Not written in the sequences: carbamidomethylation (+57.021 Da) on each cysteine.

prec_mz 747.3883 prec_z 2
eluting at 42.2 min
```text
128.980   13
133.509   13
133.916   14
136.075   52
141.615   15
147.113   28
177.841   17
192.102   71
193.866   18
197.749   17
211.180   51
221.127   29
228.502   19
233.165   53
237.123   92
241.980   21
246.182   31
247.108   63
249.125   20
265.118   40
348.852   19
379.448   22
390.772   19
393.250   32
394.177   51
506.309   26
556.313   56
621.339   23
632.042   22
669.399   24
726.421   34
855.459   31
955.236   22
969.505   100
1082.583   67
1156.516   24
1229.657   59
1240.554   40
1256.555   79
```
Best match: YTFLNEGIYFVK (prob. 0.99)
Modifications: none
Elemental formula: C74H104N14O19
Explained intensity: 57%
Species: Flavobacterium johnsoniae
Residues whose order the peaks leave open: Y1-T2
What each peak is: 969.505 y8, 237.123 a2, 1082.583 y9, 247.108 b2-H2O, 1229.657 y10, 556.313 y4, 136.075 imm. Y, 394.177 b3-H2O, 265.118 b2, 726.421 y6, 393.250 y3, 246.182 y2, 855.459 y7, 221.127 internal TF-CO, 147.113 y1, 669.399 y5, 249.125 internal TF

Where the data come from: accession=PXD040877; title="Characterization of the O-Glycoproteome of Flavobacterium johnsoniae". The sample comes from Flavobacterium johnsoniae UW101. Cleavage enzyme: trypsin. Data acquired on Orbitrap Fusion Lumos.